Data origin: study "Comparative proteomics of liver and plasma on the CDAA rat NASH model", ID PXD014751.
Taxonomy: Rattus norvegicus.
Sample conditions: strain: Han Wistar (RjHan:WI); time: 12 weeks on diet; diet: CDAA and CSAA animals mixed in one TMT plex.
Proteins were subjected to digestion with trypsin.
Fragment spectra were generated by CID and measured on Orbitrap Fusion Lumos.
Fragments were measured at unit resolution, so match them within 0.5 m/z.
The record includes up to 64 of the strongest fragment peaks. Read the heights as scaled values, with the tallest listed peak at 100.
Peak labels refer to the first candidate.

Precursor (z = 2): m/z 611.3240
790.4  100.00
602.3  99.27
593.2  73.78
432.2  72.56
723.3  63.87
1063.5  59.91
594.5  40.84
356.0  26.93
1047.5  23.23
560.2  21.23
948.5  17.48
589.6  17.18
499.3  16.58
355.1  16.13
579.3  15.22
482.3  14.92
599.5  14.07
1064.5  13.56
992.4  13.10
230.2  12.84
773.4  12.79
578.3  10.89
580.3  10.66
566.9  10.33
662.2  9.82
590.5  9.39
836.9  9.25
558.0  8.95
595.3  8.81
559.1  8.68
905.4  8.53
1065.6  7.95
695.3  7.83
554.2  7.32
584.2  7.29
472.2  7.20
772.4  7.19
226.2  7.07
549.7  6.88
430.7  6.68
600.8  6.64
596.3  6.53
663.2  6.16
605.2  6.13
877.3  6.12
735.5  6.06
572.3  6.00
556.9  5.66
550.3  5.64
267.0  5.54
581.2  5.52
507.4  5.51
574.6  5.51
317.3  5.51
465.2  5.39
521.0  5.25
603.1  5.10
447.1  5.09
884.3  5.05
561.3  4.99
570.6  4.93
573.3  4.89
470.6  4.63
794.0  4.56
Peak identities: 499.3: y4+, 790.4: y6+, 905.4: y7+, 317.3: b1+, 432.2: b2+, 560.2: b3+, 723.3: b4+, 948.5: b6+, 1047.5: b7+, 482.3: y4-NH3+, 772.4: y6-H2O+, 773.4: y6-NH3+, 695.3: a4+, 602.3: p-H2O++, 561.3: b3+ M+1
Leading candidate: [TMT6plex]-SDQYPQVR
Conf.: confident, 99%
Chemical formula: C50[13C]4H85N14[15N]O17 | Monoisotopic mass: 1220.6352 Da | Mass error: -1.5 ppm | Share of listed intensity explained: 46% | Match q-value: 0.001 | From protein: Lysoplasmalogenase TMEM86B (Tmem86b, A0ABK0LUH4) | Position in protein: 15-22 | Taxon: Rattus norvegicus | Precursor neutral mass: 1220.633 Da | Peptide ends: one end was not made by the enzyme